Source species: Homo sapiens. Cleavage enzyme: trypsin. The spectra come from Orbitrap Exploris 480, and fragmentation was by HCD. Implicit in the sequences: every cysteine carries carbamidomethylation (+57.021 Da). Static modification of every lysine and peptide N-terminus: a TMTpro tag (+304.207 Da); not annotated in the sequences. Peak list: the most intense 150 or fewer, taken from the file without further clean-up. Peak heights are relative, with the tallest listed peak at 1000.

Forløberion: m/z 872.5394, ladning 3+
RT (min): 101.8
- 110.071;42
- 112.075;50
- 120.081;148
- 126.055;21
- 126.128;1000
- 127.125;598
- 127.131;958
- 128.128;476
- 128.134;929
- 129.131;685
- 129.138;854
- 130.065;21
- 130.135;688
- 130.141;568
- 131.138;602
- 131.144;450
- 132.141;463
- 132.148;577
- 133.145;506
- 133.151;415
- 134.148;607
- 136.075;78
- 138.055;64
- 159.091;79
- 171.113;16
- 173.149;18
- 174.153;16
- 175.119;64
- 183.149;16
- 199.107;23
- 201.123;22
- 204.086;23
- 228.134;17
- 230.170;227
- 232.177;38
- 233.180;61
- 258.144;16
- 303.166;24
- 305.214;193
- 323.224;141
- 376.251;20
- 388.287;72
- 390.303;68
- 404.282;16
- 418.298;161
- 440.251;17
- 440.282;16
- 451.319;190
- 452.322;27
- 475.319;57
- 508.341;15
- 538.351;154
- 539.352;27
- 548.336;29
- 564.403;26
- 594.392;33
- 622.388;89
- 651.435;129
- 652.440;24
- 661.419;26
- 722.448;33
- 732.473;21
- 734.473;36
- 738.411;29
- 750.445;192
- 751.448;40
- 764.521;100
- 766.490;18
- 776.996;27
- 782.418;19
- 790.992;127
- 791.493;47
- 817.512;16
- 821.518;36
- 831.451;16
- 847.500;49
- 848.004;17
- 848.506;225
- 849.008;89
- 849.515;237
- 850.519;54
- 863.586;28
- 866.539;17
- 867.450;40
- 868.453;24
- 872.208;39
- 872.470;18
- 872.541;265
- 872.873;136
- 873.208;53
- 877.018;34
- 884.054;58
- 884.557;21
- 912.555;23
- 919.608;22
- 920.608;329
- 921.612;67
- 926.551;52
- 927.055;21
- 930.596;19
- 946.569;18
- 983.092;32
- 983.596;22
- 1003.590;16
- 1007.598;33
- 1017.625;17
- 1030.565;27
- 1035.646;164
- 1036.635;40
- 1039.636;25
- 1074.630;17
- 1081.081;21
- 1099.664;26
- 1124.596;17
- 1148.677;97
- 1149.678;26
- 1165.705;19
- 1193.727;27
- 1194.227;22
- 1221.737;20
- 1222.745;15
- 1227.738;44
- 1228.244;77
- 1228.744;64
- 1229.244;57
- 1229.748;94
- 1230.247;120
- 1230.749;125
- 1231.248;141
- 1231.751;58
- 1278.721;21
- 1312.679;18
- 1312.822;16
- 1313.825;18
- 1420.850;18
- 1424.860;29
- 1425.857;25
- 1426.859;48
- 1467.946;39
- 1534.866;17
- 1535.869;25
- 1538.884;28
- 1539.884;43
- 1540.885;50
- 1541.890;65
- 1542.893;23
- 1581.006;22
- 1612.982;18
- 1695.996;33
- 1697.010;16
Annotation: 451.319 [y1 +K], 538.351 [y2 +S], 651.435 [y3 +L], 764.521 [y4 +I], 863.586 [y5 +V], 920.608 [y6 +G], 1467.946 [y8 +KN[Deamidated]], 734.473 [y8^2], 884.054 [y10^2 +WL], 1099.664 [y14^2], 418.298 [b1 +L], 475.319 [b2 +G], 622.388 [b3 +F], 750.445 [b4 +Q], 849.515 [b5 +V], 1148.677 [b7 +WL], 790.992 [b8^2 +K], 1695.996 [b9 +N[Deamidated]], 848.506 [b9^2], 877.018 [b10^2 +G], 926.551 [b11^2 +V], 983.092 [b12^2 +I], 1039.636 [b13^2 +L], 1017.625 [y7-18], 1074.630 [b14-17^2], 390.303 [a1], 594.392 [a3], 722.448 [a4], 821.518 [a5], 866.539 [precursor-18^3], 872.541 [precursor^3], 201.123 [internal LS], 228.134 [internal QV], 548.336 [internal KN[Deamidated]], 661.419 [internal LKN[Deamidated]], 732.473 [internal WLK], 847.500 [internal WLKN[Deamidated]], 120.081 [imm. F], 159.091 [imm. W], 305.214 [cleaved tag], 126.128 [reporter], 127.125 [reporter], 127.131 [reporter], 128.128 [reporter], 128.134 [reporter], 129.131 [reporter], 129.138 [reporter], 130.135 [reporter], 130.141 [reporter], 131.138 [reporter], 131.144 [reporter], 132.141 [reporter], 132.148 [reporter], 133.145 [reporter], 133.151 [reporter], 134.148 [reporter], 452.322 [y1 isotope], 539.352 [y2 isotope], 652.440 [y3 isotope], 751.448 [b4 isotope], 791.493 [b8^2 isotope], 849.008 [b9^2 isotope], 850.519 [b5 isotope], 872.873 [precursor^3 isotope], 873.208 [precursor^3 2nd isotope], 884.557 [y10^2 isotope], 921.612 [y6 isotope], 927.055 [b11^2 isotope], 983.596 [b12^2 isotope], 1149.678 [b7 isotope], 1697.010 [b9 isotope]
Peptide call: LGFQVWLKN[Deamidated]GVILSK - firm, 99%
Modifications: deamidation on N9 | Molecular formula: C106[13C]21H206N22[15N]6O29 | Theoretical neutral mass: 2614.6032 Da | Precursor error: -2.6 ppm | Matched intensity: 82% | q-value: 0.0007 | Measured neutral mass: 2614.596 Da | Order not shown by the fragments: W6-L7